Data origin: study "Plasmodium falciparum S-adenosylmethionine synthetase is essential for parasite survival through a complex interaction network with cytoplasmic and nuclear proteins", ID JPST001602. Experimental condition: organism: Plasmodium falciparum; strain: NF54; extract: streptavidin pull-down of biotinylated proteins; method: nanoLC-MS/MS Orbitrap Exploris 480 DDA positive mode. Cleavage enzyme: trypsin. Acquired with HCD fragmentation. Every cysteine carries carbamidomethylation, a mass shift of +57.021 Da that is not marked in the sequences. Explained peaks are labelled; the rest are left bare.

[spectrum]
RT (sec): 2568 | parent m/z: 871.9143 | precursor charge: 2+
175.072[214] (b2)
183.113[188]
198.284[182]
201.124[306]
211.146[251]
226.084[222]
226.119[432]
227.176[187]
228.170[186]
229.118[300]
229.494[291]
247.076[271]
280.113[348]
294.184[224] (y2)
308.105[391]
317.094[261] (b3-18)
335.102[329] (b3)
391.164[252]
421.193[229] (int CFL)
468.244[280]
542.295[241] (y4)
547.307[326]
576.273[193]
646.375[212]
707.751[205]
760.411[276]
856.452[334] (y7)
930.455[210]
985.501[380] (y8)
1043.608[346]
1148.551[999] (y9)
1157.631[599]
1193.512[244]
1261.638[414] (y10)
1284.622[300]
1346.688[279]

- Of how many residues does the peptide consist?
  14 residues long.

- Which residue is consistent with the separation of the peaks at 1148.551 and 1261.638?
  The observed gap, 113.087, agrees with the residue mass of leucine or isoleucine (L/I), 113.084.

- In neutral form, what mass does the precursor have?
  1741.814 Da, which is the difference m/z − 1.00728 multiplied by 2.

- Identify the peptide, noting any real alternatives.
  SSCFLYESLNTFFK [near certain, 99%]

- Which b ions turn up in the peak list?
  b2 and b3.

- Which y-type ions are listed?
  y2, y4, y7, y8, y9 and y10.

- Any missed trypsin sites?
  It has none.